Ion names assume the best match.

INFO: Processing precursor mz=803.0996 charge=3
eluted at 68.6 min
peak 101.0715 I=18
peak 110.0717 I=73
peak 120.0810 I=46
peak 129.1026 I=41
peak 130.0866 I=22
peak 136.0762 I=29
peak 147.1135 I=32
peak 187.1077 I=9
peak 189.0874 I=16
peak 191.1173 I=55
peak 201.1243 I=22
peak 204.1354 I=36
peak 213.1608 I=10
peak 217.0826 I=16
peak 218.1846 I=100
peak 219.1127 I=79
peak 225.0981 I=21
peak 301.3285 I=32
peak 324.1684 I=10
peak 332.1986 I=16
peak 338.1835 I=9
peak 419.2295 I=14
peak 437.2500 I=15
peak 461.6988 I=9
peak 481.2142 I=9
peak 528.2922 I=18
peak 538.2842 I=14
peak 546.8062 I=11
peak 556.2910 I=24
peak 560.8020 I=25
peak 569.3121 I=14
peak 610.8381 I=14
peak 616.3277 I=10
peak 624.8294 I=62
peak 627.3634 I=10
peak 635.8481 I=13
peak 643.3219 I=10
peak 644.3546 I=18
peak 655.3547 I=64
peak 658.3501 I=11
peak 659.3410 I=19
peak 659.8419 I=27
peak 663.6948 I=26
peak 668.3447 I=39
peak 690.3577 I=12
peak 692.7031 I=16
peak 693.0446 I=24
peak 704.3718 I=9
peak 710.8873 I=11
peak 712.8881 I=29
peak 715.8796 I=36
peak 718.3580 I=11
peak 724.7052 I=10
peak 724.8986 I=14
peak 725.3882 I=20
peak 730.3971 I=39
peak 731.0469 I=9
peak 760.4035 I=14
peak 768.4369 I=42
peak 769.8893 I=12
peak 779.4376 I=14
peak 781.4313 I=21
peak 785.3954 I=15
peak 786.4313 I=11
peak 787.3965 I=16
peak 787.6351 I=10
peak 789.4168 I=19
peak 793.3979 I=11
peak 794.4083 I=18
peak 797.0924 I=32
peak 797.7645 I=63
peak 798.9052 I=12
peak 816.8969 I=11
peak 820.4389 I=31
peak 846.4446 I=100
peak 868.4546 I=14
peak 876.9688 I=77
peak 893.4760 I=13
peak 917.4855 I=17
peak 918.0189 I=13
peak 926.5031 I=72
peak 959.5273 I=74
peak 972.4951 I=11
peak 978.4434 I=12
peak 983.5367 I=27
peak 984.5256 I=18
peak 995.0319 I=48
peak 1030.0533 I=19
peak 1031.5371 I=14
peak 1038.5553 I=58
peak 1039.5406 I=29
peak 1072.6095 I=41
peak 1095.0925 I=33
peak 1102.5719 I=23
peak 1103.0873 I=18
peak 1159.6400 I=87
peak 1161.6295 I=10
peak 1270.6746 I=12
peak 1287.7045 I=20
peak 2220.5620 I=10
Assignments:
147.1135 → y1
204.1354 → y2
789.4168 → y7
846.4446 → y8
959.5273 → y9
1072.6095 → y10
1159.6400 → y11
1287.7045 → y12
644.3546 → y12++
712.8881 → y13++
820.4389 → y15++
876.9688 → y16++
926.5031 → y17++
995.0319 → y18++
1038.5553 → y19++
692.7031 → y19+++
1095.0925 → y20++
730.3971 → y20+++
219.1127 → b2
332.1986 → b3
419.2295 → b4
556.2910 → b5
655.3547 → b6
768.4369 → b7
983.5367 → b9
560.8020 → b10++
624.8294 → b11++
668.3447 → b12++
724.8986 → b13++
781.4313 → b14++
1102.5719 → b20++
129.1026 → y1-H2O
130.0866 → y1-NH3
187.1077 → y2-NH3
658.3501 → y6-NH3
528.2922 → y10-NH3++
1270.6746 → y12-NH3
635.8481 → y12-NH3++
704.3718 → y13-NH3++
868.4546 → y16-NH3++
917.4855 → y17-H2O++
1030.0533 → y19-NH3++
538.2842 → b5-H2O
659.3410 → b12-H2O++
659.8419 → b12-NH3++
715.8796 → b13-H2O++
191.1173 → a2
627.3634 → a6
797.0924 → p-H2O+++
201.1243 → internal LS
213.1608 → internal VI
225.0981 → internal SH
324.1684 → internal SHV
338.1835 → internal LSH
437.2500 → internal LSHV
481.2142 → internal SQHQ
101.0715 → imm. Q
110.0717 → imm. H
120.0810 → imm. F
Top hit: AFLSHVISQHQSLLGNIRSDGK
Confidence: secure, 99%
Molecular formula: C105H171N33O32
Calculated mass: 2406.2768 Da
Precursor error: +0.1 ppm
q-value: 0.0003
Source protein: ATP synthase F(1) complex subunit alpha, mitochondrial (Atp5f1a, Q03265)
Residues: 510-531
Protein's organism: Mus musculus
Observed mass: 2406.277 Da
Termini: one end was not made by the enzyme

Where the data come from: The biological source of the sample is Mus musculus. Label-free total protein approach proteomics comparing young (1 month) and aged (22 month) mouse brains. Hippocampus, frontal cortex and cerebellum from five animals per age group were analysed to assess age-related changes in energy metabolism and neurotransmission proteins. The protease used was trypsin. Spectra from Q Exactive HF, fragmentation method HCD.